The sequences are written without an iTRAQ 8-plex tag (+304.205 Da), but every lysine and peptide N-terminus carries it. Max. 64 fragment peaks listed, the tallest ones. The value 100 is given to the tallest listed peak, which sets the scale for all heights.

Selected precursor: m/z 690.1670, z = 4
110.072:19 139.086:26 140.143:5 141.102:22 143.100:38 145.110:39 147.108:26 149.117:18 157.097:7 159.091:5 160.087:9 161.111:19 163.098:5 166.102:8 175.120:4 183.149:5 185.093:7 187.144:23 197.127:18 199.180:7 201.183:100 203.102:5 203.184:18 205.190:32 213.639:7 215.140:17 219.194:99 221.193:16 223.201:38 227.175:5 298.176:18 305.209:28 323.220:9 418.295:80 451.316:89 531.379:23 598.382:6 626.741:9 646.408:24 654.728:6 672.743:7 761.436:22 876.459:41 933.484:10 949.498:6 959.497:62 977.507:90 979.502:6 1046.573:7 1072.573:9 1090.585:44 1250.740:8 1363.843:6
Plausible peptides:
#1 ILDDDTIITTLENLKK | 0.99
Theoretical neutral mass: 2756.6303 Da
Mass error: +3.1 ppm
Explained intensity: 41%
Bonds covered: 8 of 15
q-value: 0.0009
Species: Acanthochromis polyacanthus
Observed mass: 2756.639 Da
Residues whose order the peaks leave open: I8-K15
Ion assignments: 977.507 is b6; 451.316 is y1; 418.295 is b1; 959.497 is b6-H2O; 1090.585 is b7; 876.459 is b5; 305.209 is tag ion; 646.408 is b3; 531.379 is b2; 761.436 is b4; 1072.573 is b7-H2O

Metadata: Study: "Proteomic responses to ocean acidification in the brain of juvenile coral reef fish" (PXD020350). Species: Acanthochromis polyacanthus. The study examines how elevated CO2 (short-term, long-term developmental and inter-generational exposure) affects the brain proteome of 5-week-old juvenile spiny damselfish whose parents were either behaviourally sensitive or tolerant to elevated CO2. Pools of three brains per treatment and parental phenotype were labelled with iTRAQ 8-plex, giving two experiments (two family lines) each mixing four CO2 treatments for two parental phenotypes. Sample details: material: whole brain; time: juvenile, 5 weeks old; extract: protein, tryptic peptides, SCX fractionated; mixed channels: control and elevated CO2 (short-term, long-term, inter-generational) for sensitive and tolerant parental phenotypes. Enzymatic digestion was performed using trypsin. Spectra were acquired on Q Exactive HF.